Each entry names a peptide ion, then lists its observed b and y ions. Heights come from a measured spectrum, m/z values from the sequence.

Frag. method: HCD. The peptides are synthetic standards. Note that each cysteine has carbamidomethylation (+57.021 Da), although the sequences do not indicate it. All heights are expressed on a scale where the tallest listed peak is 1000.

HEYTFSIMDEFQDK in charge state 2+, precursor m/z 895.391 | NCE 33
267.109 / 1000 [b2]
537.267 / 237 [y4]
262.140 / 229 [y2]
666.309 / 204 [y5]
912.377 / 188 [y7]
430.172 / 188 [b3]
1523.672 / 176 [y12]
781.336 / 145 [y6]
1112.493 / 141 [y9]
1360.609 / 122 [y11]
390.198 / 120 [y3]
147.113 / 115 [y1]
1259.561 / 106 [y10]
878.404 / 94 [b7]
678.288 / 93 [b5]
531.220 / 83 [b4]
765.320 / 82 [b6]
1253.514 / 73 [b10]
1124.472 / 67 [b9]
1652.715 / 53 [y13]
1025.461 / 52 [y8]
1009.445 / 42 [b8]
1400.583 / 23 [b11]
505.226 / 12 [b8²⁺]

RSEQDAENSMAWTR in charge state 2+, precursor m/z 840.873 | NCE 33
1065.478 / 1000 [y9]
616.269 / 946 [b5]
1219.501 / 389 [b11]
175.119 / 378 [y1]
865.398 / 249 [y7]
1524.638 / 192 [y13]
373.183 / 186 [b3]
509.215 / 166 [b9²⁺]
1308.564 / 154 [y11]
816.348 / 145 [b7]
1017.423 / 134 [b9]
1180.505 / 122 [y10]
1148.464 / 111 [b10]
994.441 / 92 [y8]
1405.580 / 86 [b12]
1506.628 / 85 [b13]
462.246 / 78 [y3]
930.391 / 76 [b8]
276.167 / 76 [y2]
751.356 / 69 [y6]
1437.606 / 68 [y12]
501.242 / 56 [b4]
533.283 / 56 [y4]
664.324 / 54 [y5]
703.294 / 49 [b12²⁺]
244.140 / 37 [b2]
687.306 / 32 [b6]

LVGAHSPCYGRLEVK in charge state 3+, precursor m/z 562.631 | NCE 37
1121.577 / 1000 [y9]
1208.609 / 427 [y10]
147.113 / 407 [y1]
246.181 / 362 [y2]
737.367 / 296 [y13²⁺]
604.808 / 272 [y10²⁺]
213.160 / 266 [b2]
561.292 / 258 [y9²⁺]
270.181 / 241 [b3]
673.338 / 153 [y11²⁺]
864.494 / 132 [y7]
701.430 / 127 [y6]
1024.524 / 125 [y8]
720.856 / 119 [b13²⁺]
786.901 / 87 [y14²⁺]
512.766 / 67 [y8²⁺]
478.277 / 66 [b5]
565.309 / 48 [b6]
656.335 / 46 [b12²⁺]
599.793 / 35 [b11²⁺]
708.856 / 31 [y12²⁺]
488.308 / 29 [y4]
770.390 / 18 [b14²⁺]
644.409 / 15 [y5]
1345.668 / 14 [y11]
375.224 / 13 [y3]
341.218 / 12 [b4]
822.393 / 8 [b8]

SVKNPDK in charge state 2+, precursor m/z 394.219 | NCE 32
359.193 / 1000 [y3]
601.330 / 865 [y5]
473.235 / 494 [y4]
147.113 / 389 [y1]
429.246 / 261 [b4]
187.108 / 207 [b2]
262.140 / 167 [y2]
301.169 / 166 [y5²⁺]
350.703 / 108 [y6²⁺]
700.399 / 42 [y6]
315.203 / 40 [b3]
641.325 / 31 [b6]